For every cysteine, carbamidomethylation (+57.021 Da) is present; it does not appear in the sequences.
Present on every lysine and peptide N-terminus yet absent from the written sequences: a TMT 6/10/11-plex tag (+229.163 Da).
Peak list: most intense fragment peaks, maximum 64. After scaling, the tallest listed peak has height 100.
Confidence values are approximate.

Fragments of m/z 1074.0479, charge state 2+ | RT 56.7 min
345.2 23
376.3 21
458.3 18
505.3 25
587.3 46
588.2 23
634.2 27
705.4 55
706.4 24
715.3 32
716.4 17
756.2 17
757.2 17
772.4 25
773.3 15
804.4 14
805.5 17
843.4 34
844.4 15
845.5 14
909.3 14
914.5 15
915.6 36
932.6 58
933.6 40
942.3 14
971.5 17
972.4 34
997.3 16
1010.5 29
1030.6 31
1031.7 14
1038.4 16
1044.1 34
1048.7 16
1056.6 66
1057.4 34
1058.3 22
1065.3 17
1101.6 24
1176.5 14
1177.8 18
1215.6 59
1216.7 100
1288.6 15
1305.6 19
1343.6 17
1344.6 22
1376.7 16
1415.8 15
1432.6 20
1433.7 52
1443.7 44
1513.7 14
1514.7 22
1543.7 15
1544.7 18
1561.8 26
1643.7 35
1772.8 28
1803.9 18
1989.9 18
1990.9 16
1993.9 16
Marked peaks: 345.2 is b(1) | 376.3 is y(1) | 458.3 is b(2) | 505.3 is y(2) | 587.3 is b(3) | 588.2 is b(3) isotope | 634.2 is y(3) | 705.4 is y(4) | 706.4 is y(4) isotope | 715.3 is b(4) | 716.4 is b(4) isotope | 772.4 is b(5) | 773.3 is b(5) isotope | 804.4 is y(5) | 843.4 is b(6) | 844.4 is b(6) isotope | 914.5 is y(6)-H2O | 915.6 is y(6)-NH3 | 932.6 is y(6) | 933.6 is y(6) isotope | 971.5 is b(7) | 1030.6 is y(7)-NH3 | 1031.7 is y(7)-NH3 isotope | 1065.3 is prec-H2O++ | 1176.5 is y(8) | 1215.6 is b(9) | 1343.6 is b(10) | 1415.8 is y(11)-NH3 | 1432.6 is y(11) | 1513.7 is b(12) | 1543.7 is y(12)-NH3 | 1544.7 is y(12)-NH3 isotope
First choice: DLEQGAQEDQVAEEK
Confidence: 99%
Could also be: -
Mods: only the fixed ones; Molecular formula: C84[13C]8H149N21[15N]2O35; Monoisotopic mass: 2146.0796 Da; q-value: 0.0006; From protein: Rho GTPase-activating protein 30 (ARHGAP30, Q7Z6I6); Protein positions: 768-782; Taxon: Homo sapiens; Precursor neutral mass: 2146.081 Da; Order taken from the database: E8-D9

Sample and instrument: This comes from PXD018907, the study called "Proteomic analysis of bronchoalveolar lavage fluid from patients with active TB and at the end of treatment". The sample was sourced from Homo sapiens. Sample details: material: bronchoalveolar lavage fluid supernatant; mixed groups: active TB pretreatment and end of treatment in one TMT set; extract: albumin and IgG depleted, C18 StageTip fractionated peptides; fraction: fraction 1. Cleavage enzyme: trypsin. Precursors were fragmented using CID; instrument: Orbitrap Fusion Lumos. Fragment m/z values are accurate only to about 0.5.